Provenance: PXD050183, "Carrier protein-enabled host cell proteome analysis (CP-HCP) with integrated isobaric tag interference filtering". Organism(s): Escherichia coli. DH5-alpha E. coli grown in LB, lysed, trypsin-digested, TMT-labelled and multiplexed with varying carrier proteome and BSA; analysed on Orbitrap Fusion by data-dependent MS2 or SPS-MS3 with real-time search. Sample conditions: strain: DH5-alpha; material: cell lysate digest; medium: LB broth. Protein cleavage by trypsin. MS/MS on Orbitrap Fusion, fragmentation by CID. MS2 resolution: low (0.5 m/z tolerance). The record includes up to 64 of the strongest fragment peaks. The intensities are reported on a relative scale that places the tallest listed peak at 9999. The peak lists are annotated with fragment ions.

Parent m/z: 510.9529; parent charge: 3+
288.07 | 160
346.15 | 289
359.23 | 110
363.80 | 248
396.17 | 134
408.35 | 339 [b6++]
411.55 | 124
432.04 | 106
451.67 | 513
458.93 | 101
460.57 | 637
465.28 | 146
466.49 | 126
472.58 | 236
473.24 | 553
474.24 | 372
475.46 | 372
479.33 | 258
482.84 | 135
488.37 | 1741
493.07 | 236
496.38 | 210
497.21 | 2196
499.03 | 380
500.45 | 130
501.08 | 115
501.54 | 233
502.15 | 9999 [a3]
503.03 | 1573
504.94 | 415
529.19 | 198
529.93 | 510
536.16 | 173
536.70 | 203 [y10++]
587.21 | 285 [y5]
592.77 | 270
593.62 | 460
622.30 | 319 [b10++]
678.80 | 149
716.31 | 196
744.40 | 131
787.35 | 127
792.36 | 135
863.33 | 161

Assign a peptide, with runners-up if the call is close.
[+229.1629]-DNATLAELDALR
Confidence: near certain, 99%